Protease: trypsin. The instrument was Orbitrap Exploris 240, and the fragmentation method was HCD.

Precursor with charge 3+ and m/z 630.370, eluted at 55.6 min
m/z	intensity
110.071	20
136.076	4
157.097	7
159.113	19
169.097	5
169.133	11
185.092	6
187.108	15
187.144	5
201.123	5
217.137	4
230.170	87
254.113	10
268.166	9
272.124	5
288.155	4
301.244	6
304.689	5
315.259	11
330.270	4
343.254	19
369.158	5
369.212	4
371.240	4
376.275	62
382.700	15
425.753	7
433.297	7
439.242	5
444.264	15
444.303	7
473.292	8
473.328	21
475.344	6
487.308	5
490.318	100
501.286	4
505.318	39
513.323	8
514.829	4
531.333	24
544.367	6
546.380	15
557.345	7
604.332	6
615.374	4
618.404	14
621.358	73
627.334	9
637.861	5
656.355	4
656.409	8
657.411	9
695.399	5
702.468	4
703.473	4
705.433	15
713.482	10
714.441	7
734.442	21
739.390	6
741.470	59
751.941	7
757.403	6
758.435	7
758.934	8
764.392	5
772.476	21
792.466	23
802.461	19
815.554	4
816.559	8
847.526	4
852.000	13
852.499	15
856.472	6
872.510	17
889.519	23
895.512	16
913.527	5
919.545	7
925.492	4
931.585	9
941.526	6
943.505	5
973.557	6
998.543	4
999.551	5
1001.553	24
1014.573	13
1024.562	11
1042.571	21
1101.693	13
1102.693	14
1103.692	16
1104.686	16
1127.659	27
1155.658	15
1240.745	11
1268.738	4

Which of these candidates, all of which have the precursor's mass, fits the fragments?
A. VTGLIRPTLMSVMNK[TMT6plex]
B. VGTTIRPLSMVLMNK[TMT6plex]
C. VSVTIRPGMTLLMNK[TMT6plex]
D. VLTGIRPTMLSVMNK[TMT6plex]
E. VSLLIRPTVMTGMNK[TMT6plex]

C
How many b and y ions does each candidate match? 7 for A, 9 for B, 16 for C, 6 for D and 9 for E.

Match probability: 0.99
Fragment assignments: a2 159.11 | b2-H2O 169.10 | b2 187.11 | tag ion 230.17 | b3-H2O 268.17 | internal SVT 288.16 | b4-H2O 369.21 | internal TIR 371.24 | y1 376.28 | y2-NH3 473.29 | y2 490.32 | y3-NH3 604.33 | y3 621.36 | b6 656.41 | y10++ 695.40 | y4 734.44 | y11++ 751.94 | b8-H2O 792.47 | y12++ 802.46 | y5 847.53 | y13++ 852.00 | y13++ M+1 852.50 | y14++ 895.51 | a9 913.53 | b9 941.53 | a10 1014.57 | b10-H2O 1024.56 | b10 1042.57 | a11 1127.66 | b11 1155.66 | a12 1240.75 | b12 1268.74